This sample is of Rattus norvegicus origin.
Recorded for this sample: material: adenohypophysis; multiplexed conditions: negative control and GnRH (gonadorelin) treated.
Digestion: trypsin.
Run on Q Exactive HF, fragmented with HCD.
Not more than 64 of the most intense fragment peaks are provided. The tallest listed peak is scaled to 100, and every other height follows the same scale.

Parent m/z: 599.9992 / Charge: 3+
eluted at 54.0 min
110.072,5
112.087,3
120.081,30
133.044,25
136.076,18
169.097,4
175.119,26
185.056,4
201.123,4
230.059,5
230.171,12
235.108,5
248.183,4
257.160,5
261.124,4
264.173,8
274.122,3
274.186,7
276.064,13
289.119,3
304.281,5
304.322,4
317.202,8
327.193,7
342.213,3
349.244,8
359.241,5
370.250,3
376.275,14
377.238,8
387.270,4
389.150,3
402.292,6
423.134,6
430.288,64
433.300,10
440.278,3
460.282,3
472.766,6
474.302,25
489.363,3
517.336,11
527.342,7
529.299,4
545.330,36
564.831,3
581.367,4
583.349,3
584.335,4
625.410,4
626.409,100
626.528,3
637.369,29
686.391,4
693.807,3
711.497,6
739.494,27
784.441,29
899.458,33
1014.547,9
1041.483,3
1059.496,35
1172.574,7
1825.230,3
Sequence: [TMT6plex]-SIPVIC[Carbamidomethyl]DFYSLVR (very strong)
Modified residues: a TMT 6/10/11-plex tag on the N-terminus and carbamidomethylation on C6 | Molecular formula: C80[13C]4H133N18[15N]O22S | Calculated mass: 1796.9698 Da | Mass error: +3.3 ppm | Matched intensity: 73% | Protein: Inactive hydroxysteroid dehydrogenase-like protein 1 (Hsdl1, Q4V8B7) | Protein positions: 37-49 | Observed mass: 1796.976 Da | Order not fixed by the main ion series: none
Assignments: Imm-R-NH3 112.087 | Imm-F 120.081 | Imm-C(cam) 133.044 | Imm-Y 136.076 | y1 175.119 | int SL 201.123 | intact tag 230.171 | y2-NH3 257.160 | int IC[Carbamidomethyl] 274.122 | y2 274.186 | int C[Carbamidomethyl]D 276.064 | b1 317.202 | y3-NH3 370.250 | y3 387.270 | int IC[Carbamidomethyl]D 389.150 | a2 402.292 | int C[Carbamidomethyl]DF 423.134 | b2 430.288 | y4 474.302 | b3 527.342 | b4 626.409 | y5 637.369 | a5 711.497 | b5 739.494 | y6 784.441 | y7 899.458 | b7 1014.547 | y8-H2O 1041.483 | y8 1059.496 | y9 1172.574